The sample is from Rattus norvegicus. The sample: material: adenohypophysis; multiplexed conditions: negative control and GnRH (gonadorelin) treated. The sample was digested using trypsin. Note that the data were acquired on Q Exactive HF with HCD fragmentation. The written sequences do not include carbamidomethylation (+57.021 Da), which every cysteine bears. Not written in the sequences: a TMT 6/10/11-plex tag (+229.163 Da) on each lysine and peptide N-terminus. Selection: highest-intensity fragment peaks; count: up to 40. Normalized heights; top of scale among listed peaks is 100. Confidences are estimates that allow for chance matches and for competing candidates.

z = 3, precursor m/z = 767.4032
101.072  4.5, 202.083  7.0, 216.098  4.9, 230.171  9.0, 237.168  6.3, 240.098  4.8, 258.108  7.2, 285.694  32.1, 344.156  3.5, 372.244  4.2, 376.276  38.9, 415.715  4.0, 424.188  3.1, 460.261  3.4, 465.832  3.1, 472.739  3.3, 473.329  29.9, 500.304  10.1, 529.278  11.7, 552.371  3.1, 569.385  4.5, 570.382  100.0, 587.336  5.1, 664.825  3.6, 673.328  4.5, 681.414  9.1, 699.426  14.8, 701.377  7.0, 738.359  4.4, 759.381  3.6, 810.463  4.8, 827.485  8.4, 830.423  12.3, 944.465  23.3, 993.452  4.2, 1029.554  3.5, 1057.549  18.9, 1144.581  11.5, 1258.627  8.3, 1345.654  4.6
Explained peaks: 376.276 (y1) | 473.329 (y2) | 237.168 (y2 2+) | 570.382 (y3) | 285.694 (y3 2+) | 699.426 (y4) | 827.485 (y5) | 372.244 (b2) | 500.304 (b3) | 587.336 (b4) | 701.377 (b5) | 830.423 (b6) | 944.465 (b7) | 1057.549 (b8) | 1144.581 (b9) | 1258.627 (b10) | 1345.654 (b11) | 552.371 (y3-H2O) | 681.414 (y4-H2O) | 810.463 (y5-NH3) | 1029.554 (a8) | 202.083 (int. SN) | 216.098 (int. QS) | 240.098 (int. QE-H2O) | 258.108 (int. QE) | 344.156 (int. SQQ) | 101.072 (imm Q) | 230.171 (cleaved tag)
Assignment: AAQSNENLSNSQQEPPK
Confidence in the match: 99%
Elemental formula: C90[13C]8H160N26[15N]2O35; Share of listed intensity explained: 88%; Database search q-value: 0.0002; Source protein: YLP motif-containing protein 1 (Ylpm1, A0A0G2JYQ3); Location: 880-896; Species: Rattus norvegicus; Precursor neutral mass: 2299.188 Da